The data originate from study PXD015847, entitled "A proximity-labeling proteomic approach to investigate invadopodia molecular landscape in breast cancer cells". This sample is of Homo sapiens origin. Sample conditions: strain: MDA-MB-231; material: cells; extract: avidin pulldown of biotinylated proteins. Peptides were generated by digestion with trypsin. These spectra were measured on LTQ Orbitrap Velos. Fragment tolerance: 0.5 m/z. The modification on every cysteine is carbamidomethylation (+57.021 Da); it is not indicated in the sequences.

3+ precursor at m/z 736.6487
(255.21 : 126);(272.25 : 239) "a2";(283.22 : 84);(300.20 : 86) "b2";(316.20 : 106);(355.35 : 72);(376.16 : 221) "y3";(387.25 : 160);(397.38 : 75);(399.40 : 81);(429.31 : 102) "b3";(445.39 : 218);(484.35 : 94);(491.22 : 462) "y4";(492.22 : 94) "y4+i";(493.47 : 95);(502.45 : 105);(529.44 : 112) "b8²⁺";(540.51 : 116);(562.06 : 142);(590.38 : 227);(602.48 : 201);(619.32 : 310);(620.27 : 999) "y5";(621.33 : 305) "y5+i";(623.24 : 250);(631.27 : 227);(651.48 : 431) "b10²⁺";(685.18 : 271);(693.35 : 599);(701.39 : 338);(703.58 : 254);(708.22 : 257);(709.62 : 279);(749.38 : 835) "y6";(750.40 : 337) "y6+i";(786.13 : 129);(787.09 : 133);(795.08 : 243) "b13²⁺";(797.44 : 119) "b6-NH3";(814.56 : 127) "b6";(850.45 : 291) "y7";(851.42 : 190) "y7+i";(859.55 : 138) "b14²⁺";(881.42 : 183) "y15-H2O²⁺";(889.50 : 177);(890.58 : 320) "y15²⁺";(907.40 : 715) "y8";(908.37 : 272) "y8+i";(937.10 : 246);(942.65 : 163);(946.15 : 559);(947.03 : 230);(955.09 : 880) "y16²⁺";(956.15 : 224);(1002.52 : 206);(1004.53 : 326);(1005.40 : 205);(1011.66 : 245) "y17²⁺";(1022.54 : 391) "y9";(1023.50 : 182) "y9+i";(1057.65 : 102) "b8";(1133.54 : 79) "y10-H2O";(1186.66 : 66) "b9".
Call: WLEKQEQDEDGTEEDNSR (near certain)
Monoisotopic mass: 2206.9251 Da
Intensity explained: 55%
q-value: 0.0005
Organism: Homo sapiens
Order not shown by the fragments: K4-E6, Q7-D8, N16-R18